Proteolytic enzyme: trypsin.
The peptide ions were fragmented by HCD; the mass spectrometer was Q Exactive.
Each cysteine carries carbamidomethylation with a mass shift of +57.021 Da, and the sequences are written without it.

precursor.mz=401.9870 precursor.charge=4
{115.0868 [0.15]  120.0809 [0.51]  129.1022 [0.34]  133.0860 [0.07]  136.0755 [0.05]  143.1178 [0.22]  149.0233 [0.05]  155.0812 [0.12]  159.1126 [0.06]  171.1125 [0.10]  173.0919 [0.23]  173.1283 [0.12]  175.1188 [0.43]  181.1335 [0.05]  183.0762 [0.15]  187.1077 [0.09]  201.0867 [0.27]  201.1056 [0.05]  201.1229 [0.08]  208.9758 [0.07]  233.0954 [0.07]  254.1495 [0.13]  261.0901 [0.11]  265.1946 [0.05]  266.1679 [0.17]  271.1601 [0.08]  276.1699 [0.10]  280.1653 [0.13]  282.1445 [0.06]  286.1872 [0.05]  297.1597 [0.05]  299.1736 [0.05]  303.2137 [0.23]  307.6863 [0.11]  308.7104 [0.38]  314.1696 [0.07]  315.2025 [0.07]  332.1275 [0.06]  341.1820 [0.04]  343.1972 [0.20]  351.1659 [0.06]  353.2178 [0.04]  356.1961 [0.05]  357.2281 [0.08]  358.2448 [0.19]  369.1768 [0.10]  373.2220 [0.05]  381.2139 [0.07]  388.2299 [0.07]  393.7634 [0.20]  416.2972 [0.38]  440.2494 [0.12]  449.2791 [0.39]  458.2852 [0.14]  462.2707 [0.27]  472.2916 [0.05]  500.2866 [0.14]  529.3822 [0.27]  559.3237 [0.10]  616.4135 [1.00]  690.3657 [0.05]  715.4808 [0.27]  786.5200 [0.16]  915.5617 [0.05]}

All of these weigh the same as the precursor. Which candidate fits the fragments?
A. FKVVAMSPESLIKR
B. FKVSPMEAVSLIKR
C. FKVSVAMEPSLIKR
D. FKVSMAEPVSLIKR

B
Count the b and y ions that match: 8 for A, 18 for B, 9 for C and 12 for D.

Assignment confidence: 99%
Matched peaks:
616.4135  y5
120.0809  immonium F
175.1188  y1
449.2791  y8-H2O++
308.7104  y5++
416.2972  y3
715.4808  y6
529.3822  y4
201.0867  internal-EA
462.2707  b4
173.0919  internal-EA-CO
303.2137  y2
143.1178  internal-AV-CO
393.7634  y7++
358.2448  y6++
786.5200  y7
183.0762  internal-EA-H2O
458.2852  y8++
280.1653  b5++
173.1283  internal-SL-CO
261.0901  internal-ME
171.1125  internal-AV
559.3237  b5
276.1699  b2
187.1077  internal-VS
201.1229  internal-SL
271.1601  b5-H2O++
357.2281  b3-H2O
315.2025  internal-KVS
233.0954  internal-ME-CO
332.1275  internal-MEA
159.1126  internal-VS-CO
265.1946  y4++
915.5617  y8
690.3657  b6
286.1872  y2-NH3